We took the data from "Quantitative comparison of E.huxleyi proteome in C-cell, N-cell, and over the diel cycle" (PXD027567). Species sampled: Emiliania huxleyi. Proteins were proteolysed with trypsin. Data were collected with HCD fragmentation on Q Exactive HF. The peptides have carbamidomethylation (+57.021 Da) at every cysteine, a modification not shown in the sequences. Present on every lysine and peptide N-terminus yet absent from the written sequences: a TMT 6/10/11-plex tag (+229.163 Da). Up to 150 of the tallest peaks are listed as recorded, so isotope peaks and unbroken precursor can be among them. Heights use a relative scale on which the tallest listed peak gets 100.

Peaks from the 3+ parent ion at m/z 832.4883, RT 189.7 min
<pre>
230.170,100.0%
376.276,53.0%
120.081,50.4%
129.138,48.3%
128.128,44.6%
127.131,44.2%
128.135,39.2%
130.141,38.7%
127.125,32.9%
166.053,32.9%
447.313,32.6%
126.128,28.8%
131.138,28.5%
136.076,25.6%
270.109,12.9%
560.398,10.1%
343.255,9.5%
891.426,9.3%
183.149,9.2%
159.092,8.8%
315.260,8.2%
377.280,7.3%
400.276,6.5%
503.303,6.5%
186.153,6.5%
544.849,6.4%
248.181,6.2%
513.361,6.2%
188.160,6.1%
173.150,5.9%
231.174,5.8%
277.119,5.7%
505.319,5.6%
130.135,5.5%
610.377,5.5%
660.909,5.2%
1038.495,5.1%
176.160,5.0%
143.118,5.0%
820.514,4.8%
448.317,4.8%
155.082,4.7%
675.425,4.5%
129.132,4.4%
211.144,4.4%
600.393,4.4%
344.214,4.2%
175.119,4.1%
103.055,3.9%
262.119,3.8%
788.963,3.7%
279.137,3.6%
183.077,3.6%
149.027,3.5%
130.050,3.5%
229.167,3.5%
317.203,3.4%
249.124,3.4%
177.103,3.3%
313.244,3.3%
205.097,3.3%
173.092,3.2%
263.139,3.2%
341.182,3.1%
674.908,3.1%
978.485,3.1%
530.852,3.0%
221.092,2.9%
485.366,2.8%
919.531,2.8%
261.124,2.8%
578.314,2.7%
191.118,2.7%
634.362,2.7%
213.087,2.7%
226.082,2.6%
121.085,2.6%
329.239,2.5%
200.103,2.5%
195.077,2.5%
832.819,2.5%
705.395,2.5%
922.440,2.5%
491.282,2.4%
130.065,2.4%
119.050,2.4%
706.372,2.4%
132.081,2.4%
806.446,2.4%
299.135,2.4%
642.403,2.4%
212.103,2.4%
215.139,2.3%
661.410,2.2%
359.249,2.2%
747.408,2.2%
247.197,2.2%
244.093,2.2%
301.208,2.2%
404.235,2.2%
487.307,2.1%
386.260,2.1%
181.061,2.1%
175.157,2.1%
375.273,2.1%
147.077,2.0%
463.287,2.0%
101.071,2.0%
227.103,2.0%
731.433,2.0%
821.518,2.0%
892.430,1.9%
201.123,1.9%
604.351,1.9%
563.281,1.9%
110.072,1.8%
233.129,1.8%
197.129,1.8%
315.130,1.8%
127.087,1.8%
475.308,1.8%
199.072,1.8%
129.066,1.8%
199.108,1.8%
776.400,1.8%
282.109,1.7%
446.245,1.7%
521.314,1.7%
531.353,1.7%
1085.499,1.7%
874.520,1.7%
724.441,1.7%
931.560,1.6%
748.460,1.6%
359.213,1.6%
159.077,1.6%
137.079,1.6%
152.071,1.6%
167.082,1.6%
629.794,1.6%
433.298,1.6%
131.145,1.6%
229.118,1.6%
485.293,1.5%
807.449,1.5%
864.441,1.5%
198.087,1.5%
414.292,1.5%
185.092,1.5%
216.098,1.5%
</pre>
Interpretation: IGLSMKPYVELTAEEK 0.99
Mods: only the fixed ones; Explained intensity: 56%; Bond coverage: 14 of 15; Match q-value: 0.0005; Observed mass: 2494.443 Da; Order not fixed by the main ion series: P7-Y8
Marked peaks:
376.276	y1
505.319	y2
634.362	y3
705.395	y4
806.446	y5
919.531	y6
343.255	b1
400.276	b2
513.361	b3
600.393	b4
731.433	b5
544.849	b6++
674.908	b8++
724.441	b9++
788.963	b10++
359.249	y1-NH3
487.307	y2-H2O
315.260	a1
485.366	a3
136.076	immonium Y
230.170	whole tag
126.128	reporter ion
127.125	reporter ion
127.131	reporter ion
128.128	reporter ion
128.135	reporter ion
129.132	reporter ion
129.138	reporter ion
130.135	reporter ion
130.141	reporter ion
131.138	reporter ion
131.145	reporter ion
137.079	immonium Y M+1
231.174	whole tag M+1
377.280	y1 M+1
807.449	y5 M+1